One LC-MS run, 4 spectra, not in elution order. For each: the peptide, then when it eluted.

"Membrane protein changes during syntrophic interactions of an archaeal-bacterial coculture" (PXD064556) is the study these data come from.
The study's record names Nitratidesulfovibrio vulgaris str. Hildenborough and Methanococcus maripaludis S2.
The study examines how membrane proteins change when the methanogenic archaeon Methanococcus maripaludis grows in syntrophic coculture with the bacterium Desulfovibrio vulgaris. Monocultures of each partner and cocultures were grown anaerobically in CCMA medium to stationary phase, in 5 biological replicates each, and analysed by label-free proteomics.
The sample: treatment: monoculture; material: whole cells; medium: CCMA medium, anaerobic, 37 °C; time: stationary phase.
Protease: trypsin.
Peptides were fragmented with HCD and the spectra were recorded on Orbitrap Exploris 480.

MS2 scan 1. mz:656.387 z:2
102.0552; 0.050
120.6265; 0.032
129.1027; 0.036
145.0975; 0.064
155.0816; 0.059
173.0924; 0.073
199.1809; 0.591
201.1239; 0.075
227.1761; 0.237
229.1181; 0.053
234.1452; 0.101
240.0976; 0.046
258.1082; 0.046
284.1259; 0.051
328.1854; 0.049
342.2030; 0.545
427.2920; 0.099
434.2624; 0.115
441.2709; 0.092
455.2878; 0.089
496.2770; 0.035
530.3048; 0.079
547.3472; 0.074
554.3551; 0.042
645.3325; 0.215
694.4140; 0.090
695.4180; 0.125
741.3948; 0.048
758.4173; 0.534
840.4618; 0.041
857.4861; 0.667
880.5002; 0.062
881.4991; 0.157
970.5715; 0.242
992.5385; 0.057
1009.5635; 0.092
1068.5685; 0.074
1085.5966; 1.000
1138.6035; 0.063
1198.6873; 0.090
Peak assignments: 530.30 y5; 645.33 y6; 758.42 y7; 857.49 y8; 970.57 y9; 1085.60 y10; 1198.69 y11; 227.18 b2; 342.20 b3; 455.29 b4; 554.36 b5; 741.39 y7-NH3; 840.46 y8-NH3; 1068.57 y10-NH3; 199.18 a2; 427.29 a4; 201.12 ID-CO internal; 229.12 ID internal; 328.19 DIV internal; 441.27 IDIV internal
Peptide: IIDIVLDRANGL - high
Looks chimeric with: ATEQWFLSISK (2+), giving 173.09 b2; 234.15 y2; 434.26 y4; 547.35 y5; 694.41 y6; 880.50 y7
RT (min): 34.8

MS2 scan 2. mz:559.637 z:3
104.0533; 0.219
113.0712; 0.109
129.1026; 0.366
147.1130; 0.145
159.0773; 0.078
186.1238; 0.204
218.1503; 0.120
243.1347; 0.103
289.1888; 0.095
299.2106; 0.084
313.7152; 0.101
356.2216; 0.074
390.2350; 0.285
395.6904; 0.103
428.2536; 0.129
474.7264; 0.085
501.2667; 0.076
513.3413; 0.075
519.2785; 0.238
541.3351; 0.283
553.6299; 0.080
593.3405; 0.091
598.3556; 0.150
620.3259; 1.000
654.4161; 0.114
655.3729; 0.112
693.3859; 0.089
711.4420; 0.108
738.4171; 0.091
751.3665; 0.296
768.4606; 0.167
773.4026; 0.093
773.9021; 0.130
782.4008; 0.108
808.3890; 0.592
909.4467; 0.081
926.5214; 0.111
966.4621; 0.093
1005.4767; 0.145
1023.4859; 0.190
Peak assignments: 147.11 y1; 218.15 y2; 289.19 y3; 390.24 y4; 519.28 y5; 620.33 y6; 751.37 y7; 808.39 y8; 909.45 y9; 966.46 y10; 1023.49 y11; 782.40 y16++; 299.21 b3; 541.34 b5; 654.42 b6; 711.44 b7; 356.22 b7++; 768.46 b8; 926.52 b10; 129.10 y1-H2O; 501.27 y5-H2O; 395.69 y8-H2O++; 474.73 y10-H2O++; 1005.48 y11-H2O; 773.40 y16-H2O++; 773.90 y16-NH3++; 513.34 a5; 553.63 precursor-H2O+++; 159.08 GT internal; 186.12 GK internal; 243.13 LE internal; 428.25 GKLE internal; 104.05 Imm-M
Peptide: IGKLEIGGTGMTETAAK - high
RT (min): 20.8

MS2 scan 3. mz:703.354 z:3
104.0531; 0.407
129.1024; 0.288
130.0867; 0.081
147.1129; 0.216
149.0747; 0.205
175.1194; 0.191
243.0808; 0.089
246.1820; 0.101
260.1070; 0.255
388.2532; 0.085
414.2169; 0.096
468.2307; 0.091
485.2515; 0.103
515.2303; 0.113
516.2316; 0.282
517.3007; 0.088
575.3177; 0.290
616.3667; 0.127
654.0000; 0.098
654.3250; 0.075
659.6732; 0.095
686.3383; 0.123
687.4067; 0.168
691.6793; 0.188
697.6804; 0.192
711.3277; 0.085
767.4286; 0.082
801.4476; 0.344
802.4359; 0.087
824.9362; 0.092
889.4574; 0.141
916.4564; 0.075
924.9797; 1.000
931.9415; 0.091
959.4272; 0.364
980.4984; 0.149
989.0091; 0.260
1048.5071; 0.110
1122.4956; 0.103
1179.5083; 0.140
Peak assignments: 147.11 y1; 246.18 y2; 388.25 y4; 517.30 y5; 616.37 y6; 687.41 y7; 801.45 y8; 575.32 y11++; 767.43 y14++; 824.94 y15++; 889.46 y16++; 924.98 y17++; 989.01 y18++; 659.67 y18+++; 260.11 b2; 959.43 b8; 1122.50 b9; 1179.51 b10; 711.33 b12++; 931.94 b17++; 129.10 y1-H2O; 130.09 y1-NH3; 916.46 y17-NH3++; 980.50 y18-NH3++; 243.08 b2-NH3; 697.68 precursor-NH3+++; 104.05 Imm-M
Peptide: MQAEDRIDYGKNAVEAAVK - high
RT (min): 23.0

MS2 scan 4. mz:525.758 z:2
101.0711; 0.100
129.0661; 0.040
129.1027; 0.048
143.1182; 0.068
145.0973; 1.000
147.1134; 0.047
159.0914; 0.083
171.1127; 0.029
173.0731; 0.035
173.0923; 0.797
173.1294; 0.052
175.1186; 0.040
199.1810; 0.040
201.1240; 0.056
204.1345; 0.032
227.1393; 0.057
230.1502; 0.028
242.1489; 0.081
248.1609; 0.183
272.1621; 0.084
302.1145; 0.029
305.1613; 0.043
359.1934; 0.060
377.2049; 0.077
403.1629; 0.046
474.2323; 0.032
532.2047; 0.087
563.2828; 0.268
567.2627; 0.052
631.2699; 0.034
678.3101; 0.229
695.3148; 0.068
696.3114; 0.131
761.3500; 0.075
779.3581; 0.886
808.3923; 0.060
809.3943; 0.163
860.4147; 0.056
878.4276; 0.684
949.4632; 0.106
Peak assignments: 147.11 y1; 248.16 y2; 377.20 y3; 563.28 y4; 678.31 y5; 779.36 y6; 878.43 y7; 949.46 y8; 173.09 b2; 272.16 b3; 129.10 y1-H2O; 230.15 y2-H2O; 359.19 y3-H2O; 761.35 y6-H2O; 860.41 y7-H2O; 145.10 a2; 143.12 AV-CO internal; 171.11 AV internal; 173.13 VT-CO internal; 201.12 VT internal; 302.11 DW internal; 403.16 TDW internal; 532.20 TDWE internal; 159.09 Imm-W
Peptide: TAVTDWETK - high
RT (min): 19.1